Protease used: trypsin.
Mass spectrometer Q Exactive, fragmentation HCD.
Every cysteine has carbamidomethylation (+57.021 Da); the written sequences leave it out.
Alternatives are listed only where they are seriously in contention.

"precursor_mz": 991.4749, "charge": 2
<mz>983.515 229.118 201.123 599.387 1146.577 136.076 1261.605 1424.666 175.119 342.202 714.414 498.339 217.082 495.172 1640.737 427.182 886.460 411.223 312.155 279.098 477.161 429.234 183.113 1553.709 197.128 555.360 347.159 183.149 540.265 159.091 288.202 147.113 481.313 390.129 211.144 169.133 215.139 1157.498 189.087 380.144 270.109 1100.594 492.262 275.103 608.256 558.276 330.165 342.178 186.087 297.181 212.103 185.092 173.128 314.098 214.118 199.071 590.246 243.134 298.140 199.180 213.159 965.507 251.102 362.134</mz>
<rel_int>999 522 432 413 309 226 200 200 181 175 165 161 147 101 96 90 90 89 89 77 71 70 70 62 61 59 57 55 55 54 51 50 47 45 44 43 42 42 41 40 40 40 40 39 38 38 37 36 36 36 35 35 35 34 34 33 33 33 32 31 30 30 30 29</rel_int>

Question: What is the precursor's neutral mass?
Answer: The value is 1980.935 Da, the product of (m/z − 1.00728) and 2.

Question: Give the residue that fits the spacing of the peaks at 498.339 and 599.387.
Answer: Between the peaks lies a gap of 101.048, matching threonine (T), for which the residue mass is 101.048.

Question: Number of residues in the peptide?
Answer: Number of residues: 17.

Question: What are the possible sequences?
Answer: DLLSEYDYPGDDTPIIR [0.99]

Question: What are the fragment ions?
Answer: 136.076 [imm. Y], 175.119 [y1], 183.149 [PI-28 internal], 189.087 [SE-28 internal], 199.071 [SE-18 internal], 201.123 [a2], 211.144 [PI internal], 217.082 [SE internal], 229.118 [b2], 251.102 [YD-28 internal], 270.109 [PGD internal], 279.098 [YD internal], 288.202 [y2], 312.155 [LSE-18 internal], 330.165 [LSE internal], 342.202 [b3], 362.134 [SEY-18 internal], 380.144 [SEY internal], 411.223 [b4-18], 429.234 [b4], 481.313 [y4-17], 492.262 [y9^2], 495.172 [SEYD internal], 498.339 [y4], 540.265 [b5-18], 558.276 [b5], 599.387 [y5], 714.414 [y6], 886.460 [y8], 965.507 [y9-18], 983.515 [y9], 1146.577 [y10], 1261.605 [y11], 1424.666 [y12], 1553.709 [y13], 1640.737 [y14]

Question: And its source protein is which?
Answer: Elongation factor Tu (tuf, A0AAW4MQ48, Catenibacterium mitsuokai), residues 156 to 172; the same sequence is also encoded elsewhere (other genes: 1).

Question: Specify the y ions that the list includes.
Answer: y1, y2, y4, y5, y6, y8, y9, y10, y11, y12, y13 and y14.